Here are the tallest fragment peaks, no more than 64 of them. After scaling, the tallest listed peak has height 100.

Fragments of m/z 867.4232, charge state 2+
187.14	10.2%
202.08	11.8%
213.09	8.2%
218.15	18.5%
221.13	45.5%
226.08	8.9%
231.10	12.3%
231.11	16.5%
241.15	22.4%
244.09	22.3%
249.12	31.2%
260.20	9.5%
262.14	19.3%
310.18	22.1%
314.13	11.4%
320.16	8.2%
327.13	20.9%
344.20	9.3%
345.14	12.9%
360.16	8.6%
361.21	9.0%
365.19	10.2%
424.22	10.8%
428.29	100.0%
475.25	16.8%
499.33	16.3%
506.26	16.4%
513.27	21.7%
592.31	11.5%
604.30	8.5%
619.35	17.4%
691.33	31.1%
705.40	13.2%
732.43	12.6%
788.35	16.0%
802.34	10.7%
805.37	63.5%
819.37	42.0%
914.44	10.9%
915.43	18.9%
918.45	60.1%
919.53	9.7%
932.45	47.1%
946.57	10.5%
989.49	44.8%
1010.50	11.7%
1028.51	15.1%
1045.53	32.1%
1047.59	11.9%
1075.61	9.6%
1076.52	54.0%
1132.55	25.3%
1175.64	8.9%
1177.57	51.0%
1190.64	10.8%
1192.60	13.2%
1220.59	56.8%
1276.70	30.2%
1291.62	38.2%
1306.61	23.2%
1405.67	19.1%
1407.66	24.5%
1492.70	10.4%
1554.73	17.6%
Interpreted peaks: 260.20 y2; 506.26 y4; 619.35 y5; 732.43 y6; 946.57 y8; 1075.61 y9; 1190.64 y10
Plausible peptides:
1) NGGSNNDETLLLMDLK (probable)
Modified residues: none | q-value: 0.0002 | Taxon: Saccharomyces cerevisiae | Precursor neutral mass: 1732.832 Da

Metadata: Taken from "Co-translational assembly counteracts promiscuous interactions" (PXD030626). Species of origin: Saccharomyces cerevisiae. Strep-Tactin affinity pull-down eluates reduced (TCEP), alkylated (IAA), S-trap tryptic digestion, OASIS desalting; nano-LC C18 (50 cm) 90 min gradient, data-dependent HCD on Orbitrap Fusion Lumos. Recorded for this sample: material: affinity pull-down eluate. The protein sample was treated with trypsin for digestion. Measurements were performed with Orbitrap Fusion Lumos as the instrument. The software merged each recognised isotope cluster into one peak at charge 1.